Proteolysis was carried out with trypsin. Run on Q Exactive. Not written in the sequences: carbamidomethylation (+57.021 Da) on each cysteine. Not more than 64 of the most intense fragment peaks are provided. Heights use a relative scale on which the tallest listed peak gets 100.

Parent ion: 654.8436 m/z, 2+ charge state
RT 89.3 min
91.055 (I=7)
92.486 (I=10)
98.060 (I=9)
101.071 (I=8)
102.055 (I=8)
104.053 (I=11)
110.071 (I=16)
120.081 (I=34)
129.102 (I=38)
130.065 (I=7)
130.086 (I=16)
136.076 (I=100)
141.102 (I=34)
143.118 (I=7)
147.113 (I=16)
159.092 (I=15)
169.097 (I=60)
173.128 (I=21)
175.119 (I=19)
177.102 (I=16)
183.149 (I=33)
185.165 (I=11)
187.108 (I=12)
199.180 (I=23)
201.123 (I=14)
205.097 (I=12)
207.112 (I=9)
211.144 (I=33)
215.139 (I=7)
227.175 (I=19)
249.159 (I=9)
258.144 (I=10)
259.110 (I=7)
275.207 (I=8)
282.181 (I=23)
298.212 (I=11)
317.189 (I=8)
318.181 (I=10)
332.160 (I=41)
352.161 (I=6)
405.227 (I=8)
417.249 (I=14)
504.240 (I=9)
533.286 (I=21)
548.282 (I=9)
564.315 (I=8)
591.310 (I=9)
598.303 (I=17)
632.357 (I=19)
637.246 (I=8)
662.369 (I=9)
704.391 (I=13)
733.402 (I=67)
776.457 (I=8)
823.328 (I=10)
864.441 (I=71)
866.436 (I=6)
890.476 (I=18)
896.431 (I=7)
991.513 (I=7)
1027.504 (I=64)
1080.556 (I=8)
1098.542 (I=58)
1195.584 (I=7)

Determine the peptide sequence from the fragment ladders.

In neutral form, the 2+ precursor at m/z 654.8436 has a mass of 1307.673 Da.

y series from the C-terminal end, starting value H2O + H+ (19.018):
y1 175.119: +156.101 = R
y3 405.227: +230.108 = maybe E + T, or M + V; order not shown
y4 533.286: +128.059 = Q
y5 632.357: +99.071 = V
y6 733.402: +101.045 = T
y7 864.441: +131.039 = M
y8 1027.504: +163.063 = Y
y9 1098.542: +71.038 = A
y10 1195.584: +97.042 = P
Last y -> MH+ (whole peptide): 113.10 = L/I

b ladder, starting at 1.007 for a proton, read from the N-terminus:
b2 211.144: +210.137 = maybe L/I + P; order not shown
b3 282.181: +71.037 = A

These steps get as far as LPAYMTVQ[230.108]R, leaving the gaps open. Any L could be I.

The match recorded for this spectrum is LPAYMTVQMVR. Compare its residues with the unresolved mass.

230.108 = MV (calculated 230.109)
Whole peptide: calculated 1307.673 Da, measured 1307.673.

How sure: confident
Peak identities: 175.12 -> y1 | 405.23 -> y3 | 533.29 -> y4 | 632.36 -> y5 | 733.40 -> y6 | 864.44 -> y7 | 1027.50 -> y8 | 1098.54 -> y9 | 1195.58 -> y10 | 598.30 -> y10 2+ | 211.14 -> b2 | 282.18 -> b3 | 183.15 -> a2 | 141.10 -> PA-CO internal | 169.10 -> PA internal | 173.13 -> TV-CO internal | 201.12 -> TV internal | 332.16 -> PAY internal | 101.07 -> imm Q | 104.05 -> imm M | 136.08 -> imm Y